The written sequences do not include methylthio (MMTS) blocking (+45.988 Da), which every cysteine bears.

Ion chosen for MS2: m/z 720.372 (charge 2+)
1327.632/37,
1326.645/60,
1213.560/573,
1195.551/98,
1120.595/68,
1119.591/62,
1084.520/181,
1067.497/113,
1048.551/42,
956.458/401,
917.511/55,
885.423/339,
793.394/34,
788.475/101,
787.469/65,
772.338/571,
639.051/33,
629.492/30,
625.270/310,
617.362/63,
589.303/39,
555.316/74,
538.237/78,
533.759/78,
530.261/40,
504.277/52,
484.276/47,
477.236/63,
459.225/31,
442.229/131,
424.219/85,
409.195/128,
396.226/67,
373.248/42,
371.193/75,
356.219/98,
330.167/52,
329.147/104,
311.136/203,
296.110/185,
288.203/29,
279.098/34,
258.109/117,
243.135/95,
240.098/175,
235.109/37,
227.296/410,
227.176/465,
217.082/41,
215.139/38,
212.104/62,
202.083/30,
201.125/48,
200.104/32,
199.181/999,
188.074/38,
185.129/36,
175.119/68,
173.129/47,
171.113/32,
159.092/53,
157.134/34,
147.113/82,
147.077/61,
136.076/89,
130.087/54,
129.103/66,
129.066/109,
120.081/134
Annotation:
| m/z | ion |
|---|---|
| 147.113 | y1 +K |
| 296.110 | y2 +C |
| 409.195 | y3 +L |
| 538.237 | y4 +E |
| 625.270 | y5 +S |
| 772.338 | y6 +F |
| 885.423 | y7 +I |
| 956.458 | y8 +A |
| 1084.520 | y9 +Q |
| 1213.560 | y10 +E |
| 1326.645 | y11 +I |
| 227.176 | b2 +II |
| 356.219 | b3 +E |
| 484.276 | b4 +Q |
| 555.316 | b5 +A |
| 129.103 | y1-H2O |
| 130.087 | y1-NH3 |
| 1067.497 | y9-NH3 |
| 533.759 | y9-H2O^2 |
| 1195.551 | y10-H2O |
| 199.181 | a2 |
| 157.134 | internal AI-CO |
| 185.129 | internal AI |
| 200.104 | internal QA |
| 215.139 | internal IE-CO |
| 217.082 | internal SE |
| 235.109 | internal FS |
| 240.098 | internal EQ-H2O |
| 243.135 | internal IE |
| 258.109 | internal EQ |
| 311.136 | internal EQA-H2O |
| 329.147 | internal EQA |
| 330.167 | internal SEL |
| 371.193 | internal IEQ |
| 442.229 | internal IEQA |
| 477.236 | internal IFSE |
| 120.081 | imm. F |
Proposed peptide: IIEQAIFSELCK, 90%
Modifications: only the fixed ones | Chemical formula: C64H106N14O19S2 | Calculated monoisotopic mass: 1438.7200 Da | Matched intensity: 76% | Backbone bonds with an ion: 11 of 11 | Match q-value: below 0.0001 | Measured neutral mass: 1438.729 Da

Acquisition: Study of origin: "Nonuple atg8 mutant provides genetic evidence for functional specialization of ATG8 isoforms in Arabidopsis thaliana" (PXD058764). The sample was taken from Arabidopsis thaliana. Protease for the digest: trypsin. Data were collected with HCD fragmentation on Orbitrap Exploris 480.